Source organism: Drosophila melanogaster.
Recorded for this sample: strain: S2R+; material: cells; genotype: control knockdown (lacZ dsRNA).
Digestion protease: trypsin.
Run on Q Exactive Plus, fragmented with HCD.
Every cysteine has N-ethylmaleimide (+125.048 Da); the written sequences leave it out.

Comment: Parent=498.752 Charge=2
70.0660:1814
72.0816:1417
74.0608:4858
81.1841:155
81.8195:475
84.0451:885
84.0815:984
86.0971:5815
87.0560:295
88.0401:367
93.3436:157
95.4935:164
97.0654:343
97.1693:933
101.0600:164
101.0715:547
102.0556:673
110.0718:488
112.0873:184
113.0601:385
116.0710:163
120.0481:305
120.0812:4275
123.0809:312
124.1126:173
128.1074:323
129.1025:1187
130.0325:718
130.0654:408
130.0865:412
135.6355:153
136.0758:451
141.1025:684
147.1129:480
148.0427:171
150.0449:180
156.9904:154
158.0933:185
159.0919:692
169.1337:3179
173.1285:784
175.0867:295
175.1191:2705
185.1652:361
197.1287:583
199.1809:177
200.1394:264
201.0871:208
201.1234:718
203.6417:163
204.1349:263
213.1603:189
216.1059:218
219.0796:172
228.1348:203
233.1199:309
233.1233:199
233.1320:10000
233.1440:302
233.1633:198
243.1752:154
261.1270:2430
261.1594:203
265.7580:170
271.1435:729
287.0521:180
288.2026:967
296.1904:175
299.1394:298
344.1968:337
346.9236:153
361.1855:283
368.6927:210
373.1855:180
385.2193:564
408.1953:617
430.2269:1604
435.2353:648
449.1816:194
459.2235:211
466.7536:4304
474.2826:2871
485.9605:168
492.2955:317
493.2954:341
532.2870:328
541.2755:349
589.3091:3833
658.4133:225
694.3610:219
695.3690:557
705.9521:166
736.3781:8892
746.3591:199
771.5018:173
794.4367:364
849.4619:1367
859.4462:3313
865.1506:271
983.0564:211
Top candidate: M(ox)LFDWLR (almost certain)
PTMs: oxidation on M1; Calculated monoisotopic mass: 995.4899 Da; Share of listed intensity explained: 56%; Cleavages seen: 6 of 6; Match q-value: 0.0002; Protein's organism: Drosophila melanogaster; Observed mass: 995.489 Da
Annotated peaks: immonium L/I (86.0971), immonium D (88.0401), immonium R-NH3 (112.0873), a1 (120.0481), immonium F (120.0812), y1-NH3 (158.0933), immonium W (159.0919), y1 (175.1191), b2-CH4SO (197.1287), a2 (233.1320), internal-LF-CO (233.1633), b2 (261.1270), internal-LF (261.1594), y2 (288.2026), b3-CH4SO (344.1968), y5 2+ (368.6927), b3 (408.1953), internal-FDW (449.1816), b4-CH4SO (459.2235), precursor-CH4SO 2+ (466.7536), y3 (474.2826), y4 (589.3091), y5 (736.3781), y6 (849.4619)